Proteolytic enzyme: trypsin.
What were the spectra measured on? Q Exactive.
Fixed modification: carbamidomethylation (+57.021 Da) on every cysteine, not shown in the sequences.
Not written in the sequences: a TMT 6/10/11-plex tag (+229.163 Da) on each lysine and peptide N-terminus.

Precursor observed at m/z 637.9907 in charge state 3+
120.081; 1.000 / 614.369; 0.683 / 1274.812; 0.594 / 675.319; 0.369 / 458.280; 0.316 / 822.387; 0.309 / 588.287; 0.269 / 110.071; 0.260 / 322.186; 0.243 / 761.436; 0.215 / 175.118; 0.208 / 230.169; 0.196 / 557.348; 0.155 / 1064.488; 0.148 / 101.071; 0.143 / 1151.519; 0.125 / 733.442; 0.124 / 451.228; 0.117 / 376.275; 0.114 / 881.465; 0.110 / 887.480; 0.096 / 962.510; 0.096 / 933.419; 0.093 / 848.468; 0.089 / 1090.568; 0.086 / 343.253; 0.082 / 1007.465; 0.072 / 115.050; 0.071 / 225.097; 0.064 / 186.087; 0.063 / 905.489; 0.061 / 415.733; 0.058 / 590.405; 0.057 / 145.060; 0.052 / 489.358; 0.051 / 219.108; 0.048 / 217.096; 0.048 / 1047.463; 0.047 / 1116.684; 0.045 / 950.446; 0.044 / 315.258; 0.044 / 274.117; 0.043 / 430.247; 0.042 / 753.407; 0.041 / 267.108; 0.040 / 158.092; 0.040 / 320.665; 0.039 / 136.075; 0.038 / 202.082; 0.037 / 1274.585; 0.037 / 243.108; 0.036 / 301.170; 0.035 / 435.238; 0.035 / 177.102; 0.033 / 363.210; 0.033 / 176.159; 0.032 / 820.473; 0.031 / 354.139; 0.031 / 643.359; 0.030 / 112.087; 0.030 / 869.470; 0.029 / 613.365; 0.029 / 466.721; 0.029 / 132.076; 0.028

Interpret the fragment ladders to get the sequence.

Precursor m/z 637.9907 at 3+ works out to 1910.950 Da neutral mass.

y series | from C-terminus | start H2O + H+ (19.018):
y1 175.118: +156.100 = R
y2 322.186: +147.068 = F
y3 451.228: +129.042 = tentatively E
y4 588.287: +137.059 = H
y5 675.319: +87.032 = S
y6 822.387: +147.068 = F
y7 950.446: +128.059 = Q
y8 1007.465: +57.019 = G
y9 1064.488: +57.023 = G
y10 1151.519: +87.031 = S
What remains between the final y ion and the whole peptide (MH+)? 760.44 = a stretch of undetermined residues

For the b series, read from the N-terminus and start from a proton (1.007):
b1 343.253: +342.246 = L/I with the terminal +229.16
b2 458.280: +115.027 = D
b3 557.348: +99.068 = V
b4 614.369: +57.021 = G
b5 761.436: +147.067 = F
b6 848.468: +87.032 = S
b7 905.489: +57.021 = G
b8 962.510: +57.021 = G
b9 1090.568: +128.058 = Q

Partial sequence: LDVGFSGGQFSH<129.042>FR. Leu and Ile weigh the same, so both are written L.

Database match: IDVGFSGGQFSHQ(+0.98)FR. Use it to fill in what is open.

The gap of 129.042 is Q(+0.98), calculated 129.043.
Calculated mass 1910.948 Da; observed 1910.950 Da.

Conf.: 0.99
Ion assignments: y1 175.118, y2 322.186, y3 451.228, y4 588.287, y5 675.319, y6 822.387, y7 950.446, y8 1007.465, y9 1064.488, y10 1151.519, b1 343.253, b2 458.280, b3 557.348, b4 614.369, b5 761.436, b6 848.468, b7 905.489, b8 962.510, b9 1090.568, y1-NH3 158.092, y7-NH3 933.419, y7-H2O++ 466.721, y9-NH3 1047.463, b7-H2O 887.480, a1 315.258, a5 733.442, a6 820.473, GG internal 115.050, SG internal 145.060, GQ internal 186.087, SGG internal 202.082, SH internal 225.097, GGQ internal 243.108, HQ(+0.98) internal 267.108, SHQ(+0.98) internal 354.139, Imm-Q 101.071, Imm-H 110.071, Imm-R-NH3 112.087, Imm-F 120.081, tag ion 230.169